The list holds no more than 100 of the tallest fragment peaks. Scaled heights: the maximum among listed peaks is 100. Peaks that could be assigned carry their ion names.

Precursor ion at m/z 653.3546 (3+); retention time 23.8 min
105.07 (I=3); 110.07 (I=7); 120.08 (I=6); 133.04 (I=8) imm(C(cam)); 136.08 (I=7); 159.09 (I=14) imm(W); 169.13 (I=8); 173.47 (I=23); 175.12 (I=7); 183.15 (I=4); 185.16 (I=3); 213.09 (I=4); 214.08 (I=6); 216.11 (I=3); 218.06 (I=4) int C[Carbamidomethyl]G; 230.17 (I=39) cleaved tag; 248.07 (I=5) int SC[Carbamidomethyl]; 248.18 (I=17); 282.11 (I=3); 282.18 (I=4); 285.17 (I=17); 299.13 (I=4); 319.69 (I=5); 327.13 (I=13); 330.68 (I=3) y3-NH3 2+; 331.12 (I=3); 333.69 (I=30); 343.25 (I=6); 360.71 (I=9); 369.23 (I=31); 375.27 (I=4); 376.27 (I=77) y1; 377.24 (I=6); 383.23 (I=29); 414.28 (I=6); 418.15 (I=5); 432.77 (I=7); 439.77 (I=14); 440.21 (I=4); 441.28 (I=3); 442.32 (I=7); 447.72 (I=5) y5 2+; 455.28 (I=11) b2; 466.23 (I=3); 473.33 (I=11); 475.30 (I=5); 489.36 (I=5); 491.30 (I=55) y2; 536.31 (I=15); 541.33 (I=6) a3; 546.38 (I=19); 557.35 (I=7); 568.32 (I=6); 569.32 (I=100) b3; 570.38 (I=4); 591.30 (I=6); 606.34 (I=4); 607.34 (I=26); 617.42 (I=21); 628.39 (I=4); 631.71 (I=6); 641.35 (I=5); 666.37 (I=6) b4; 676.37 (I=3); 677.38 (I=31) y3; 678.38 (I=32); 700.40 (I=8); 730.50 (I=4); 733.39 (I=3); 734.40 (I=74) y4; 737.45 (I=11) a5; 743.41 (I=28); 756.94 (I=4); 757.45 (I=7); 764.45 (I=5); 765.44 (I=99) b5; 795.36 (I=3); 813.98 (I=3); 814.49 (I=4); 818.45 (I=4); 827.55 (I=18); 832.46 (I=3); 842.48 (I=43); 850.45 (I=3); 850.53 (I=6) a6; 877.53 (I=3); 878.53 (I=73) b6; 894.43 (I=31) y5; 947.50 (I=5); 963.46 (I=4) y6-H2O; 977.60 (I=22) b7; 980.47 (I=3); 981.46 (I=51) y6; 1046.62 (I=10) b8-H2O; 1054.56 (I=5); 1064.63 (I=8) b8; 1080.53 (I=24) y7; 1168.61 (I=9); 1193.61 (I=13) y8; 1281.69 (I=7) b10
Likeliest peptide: [TMT6plex]-PQNPVIVSC[Carbamidomethyl]GWDK[TMT6plex]
Probability correct: 99%
Modifications: a TMT 6/10/11-plex tag on the N-terminus, carbamidomethylation on C9 and a TMT 6/10/11-plex tag on K13
Elemental formula: C82[13C]8H142N20[15N]2O24S
Calculated monoisotopic mass: 1957.0497 Da
Mass error: -4.0 ppm
From protein: Putative guanine nucleotide-binding protein (CTHT_0047160, G0S9U0)
Location: 160-172
Organism: Chaetomium thermophilum
Neutral mass: 1957.042 Da
Residues the ladder does not order: P1-Q2

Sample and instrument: The specimen is from Thermochaetoides thermophila. Recorded for this sample: strain: CGMCC 3.17990; material: mycelium; medium: CCM medium; time: 3 days growth; temperature: 30, 50 and 55 °C mixed in one TMT set; fraction: 11. Proteolysis: trypsin. The peptide ions were fragmented by HCD; the mass spectrometer was Q Exactive Plus.